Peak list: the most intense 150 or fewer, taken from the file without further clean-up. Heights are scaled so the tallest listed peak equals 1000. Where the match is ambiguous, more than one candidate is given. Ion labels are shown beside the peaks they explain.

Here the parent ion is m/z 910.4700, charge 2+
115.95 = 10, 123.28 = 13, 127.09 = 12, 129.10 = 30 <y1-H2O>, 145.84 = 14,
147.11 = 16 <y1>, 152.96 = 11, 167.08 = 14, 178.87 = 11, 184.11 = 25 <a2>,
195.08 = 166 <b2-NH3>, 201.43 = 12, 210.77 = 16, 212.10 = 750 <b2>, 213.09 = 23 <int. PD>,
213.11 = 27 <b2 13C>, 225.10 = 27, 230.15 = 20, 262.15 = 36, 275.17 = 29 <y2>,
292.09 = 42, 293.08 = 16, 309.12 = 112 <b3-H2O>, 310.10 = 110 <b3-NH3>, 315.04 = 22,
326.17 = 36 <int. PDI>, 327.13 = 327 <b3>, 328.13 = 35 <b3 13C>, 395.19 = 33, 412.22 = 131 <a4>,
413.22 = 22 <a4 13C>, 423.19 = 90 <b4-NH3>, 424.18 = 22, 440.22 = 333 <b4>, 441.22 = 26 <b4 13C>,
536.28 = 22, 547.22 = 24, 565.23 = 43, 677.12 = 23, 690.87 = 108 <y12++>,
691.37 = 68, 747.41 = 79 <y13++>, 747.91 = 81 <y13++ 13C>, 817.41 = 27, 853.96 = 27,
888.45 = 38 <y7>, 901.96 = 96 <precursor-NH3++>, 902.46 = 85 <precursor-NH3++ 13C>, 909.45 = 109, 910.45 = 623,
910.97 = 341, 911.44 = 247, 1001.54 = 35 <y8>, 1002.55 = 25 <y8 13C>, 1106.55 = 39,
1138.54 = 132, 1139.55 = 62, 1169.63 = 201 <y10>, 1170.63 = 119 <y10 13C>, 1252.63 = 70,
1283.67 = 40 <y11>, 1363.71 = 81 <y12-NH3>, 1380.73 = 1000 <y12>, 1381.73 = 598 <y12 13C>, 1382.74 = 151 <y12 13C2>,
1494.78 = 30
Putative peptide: NPDIPNPALAQREEQK (0.99)
Chemical formula: C77H126N24O27
Calculated monoisotopic mass: 1818.9224 Da
Share of listed intensity explained: 69%
Bonds covered: 9 of 15
Residues the ladder does not order: N1-P2, P7-A8, A10-E14

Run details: This sample is of Homo sapiens origin. Recorded for this sample: strain: HEK293T; material: cells; method: Q Exactive, data-dependent MS/MS. The peptides come from proteins digested with trypsin. Fragmentation used: HCD.